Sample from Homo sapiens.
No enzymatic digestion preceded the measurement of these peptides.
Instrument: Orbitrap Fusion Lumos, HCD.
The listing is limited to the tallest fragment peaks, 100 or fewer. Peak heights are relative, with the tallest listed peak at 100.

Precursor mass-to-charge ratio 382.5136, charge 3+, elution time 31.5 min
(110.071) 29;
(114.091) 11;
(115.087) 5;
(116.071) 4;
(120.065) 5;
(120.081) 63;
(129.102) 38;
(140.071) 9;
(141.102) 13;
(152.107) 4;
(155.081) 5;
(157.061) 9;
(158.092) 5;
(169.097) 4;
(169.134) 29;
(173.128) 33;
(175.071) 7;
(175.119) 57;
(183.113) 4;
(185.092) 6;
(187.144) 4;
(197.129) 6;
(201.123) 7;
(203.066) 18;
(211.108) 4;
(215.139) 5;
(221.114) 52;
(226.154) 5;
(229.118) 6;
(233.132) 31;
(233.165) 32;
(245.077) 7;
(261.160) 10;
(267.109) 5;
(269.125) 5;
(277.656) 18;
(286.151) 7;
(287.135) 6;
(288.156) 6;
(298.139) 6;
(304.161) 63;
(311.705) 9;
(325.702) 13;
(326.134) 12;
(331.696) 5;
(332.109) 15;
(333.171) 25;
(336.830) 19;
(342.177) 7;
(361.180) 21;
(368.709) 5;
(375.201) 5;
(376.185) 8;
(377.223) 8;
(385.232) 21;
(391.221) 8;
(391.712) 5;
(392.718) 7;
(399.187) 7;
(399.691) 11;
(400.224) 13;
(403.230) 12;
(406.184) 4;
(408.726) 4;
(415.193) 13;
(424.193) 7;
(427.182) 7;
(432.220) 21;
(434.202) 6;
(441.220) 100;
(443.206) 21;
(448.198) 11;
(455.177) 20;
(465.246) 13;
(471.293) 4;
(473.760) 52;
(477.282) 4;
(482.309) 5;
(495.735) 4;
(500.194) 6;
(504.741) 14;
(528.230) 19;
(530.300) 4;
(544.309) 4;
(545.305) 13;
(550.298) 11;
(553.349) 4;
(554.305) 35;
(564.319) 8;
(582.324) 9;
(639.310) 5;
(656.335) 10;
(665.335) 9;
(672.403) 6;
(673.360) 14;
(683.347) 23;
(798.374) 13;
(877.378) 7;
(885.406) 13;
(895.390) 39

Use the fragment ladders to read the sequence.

The precursor appears at m/z 382.5136 with charge 3+; its neutral mass is 1144.519 Da.

Series: y; read from: C-terminus; start: water plus a proton (19.018):
y1 175.119: +156.101 = R
y2 304.161: +129.042 = E
y3 441.220: +137.059 = H
y4 554.305: +113.085 = L/I
y5 683.347: +129.042 = E
y6 798.374: +115.027 = D
y7 885.406: +87.032 = S
Taking the last y ion from MH+ leaves 260.12 = a gap that may be L/I + M(+15.99), or P + Y (this step gives no order)

These singly charged ions give only part of the sequence: <gap 260.12>SDELHER. L = Leu or Ile.

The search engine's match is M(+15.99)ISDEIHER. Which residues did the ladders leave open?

Gap 260.12 -> M(+15.99)I (260.119)
Calculated mass 1144.518 Da; observed 1144.519 Da.

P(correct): 99%
Annotation:
- imm. H, 110.071
- y1-NH3, 158.092
- y1, 175.119
- b2-CH4SO, 197.129
- y3 2+, 221.114
- a2, 233.132
- y4 2+, 277.656
- y2-H2O, 286.151
- y2-NH3, 287.135
- y2, 304.161
- int(SDE), 332.109
- y5-H2O 2+, 333.171
- y5 2+, 342.177
- precursor-CH4SO 3+, 361.180
- b4-CH4SO, 399.187
- y6 2+, 399.691
- y3-NH3, 424.193
- y7-H2O 2+, 434.202
- y3, 441.220
- y7 2+, 443.206
- b5-CH4SO, 528.230
- y4, 554.305
- y5-H2O, 665.335
- y5, 683.347
- y6, 798.374
- y7, 885.406